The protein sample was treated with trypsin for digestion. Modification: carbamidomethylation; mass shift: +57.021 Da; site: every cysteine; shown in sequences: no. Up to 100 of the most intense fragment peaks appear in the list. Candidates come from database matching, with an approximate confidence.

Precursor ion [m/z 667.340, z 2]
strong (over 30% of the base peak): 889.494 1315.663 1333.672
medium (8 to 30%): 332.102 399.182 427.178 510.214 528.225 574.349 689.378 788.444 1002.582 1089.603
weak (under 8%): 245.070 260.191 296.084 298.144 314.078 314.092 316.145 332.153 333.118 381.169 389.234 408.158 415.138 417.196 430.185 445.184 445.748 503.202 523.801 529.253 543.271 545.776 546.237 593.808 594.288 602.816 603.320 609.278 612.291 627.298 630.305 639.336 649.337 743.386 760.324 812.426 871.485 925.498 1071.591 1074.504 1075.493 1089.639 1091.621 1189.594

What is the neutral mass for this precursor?
It is 1332.665 Da, since (m/z − 1.00728) × 2 gives that value.

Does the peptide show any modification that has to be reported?
No, nothing to report.

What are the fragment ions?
{"1333.672": "parent", "889.494": "y8", "1089.603": "y10", "689.378": "y6", "788.444": "y7", "332.102": "b3", "574.349": "y5", "528.225": "b5-H2O", "427.178": "b4-H2O", "1002.582": "y9", "314.092": "b3-H2O", "546.237": "b5", "417.196": "a4", "260.191": "y2", "603.320": "y11++ M+1", "602.816": "y11++", "389.234": "y3", "1071.591": "y10-H2O", "627.298": "b6-H2O", "245.070": "b2", "871.485": "y8-H2O", "445.184": "b4", "594.288": "b11++", "760.324": "b7", "1074.504": "b10", "593.808": "y11-H2O++"}

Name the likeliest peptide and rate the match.
EDSITVDGKEIK
Conf.: confident
Could also be: none in contention

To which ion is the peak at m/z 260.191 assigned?
The annotation at m/z 260.191 is y2, which stands for the last 2 residues (IK), charge 1+.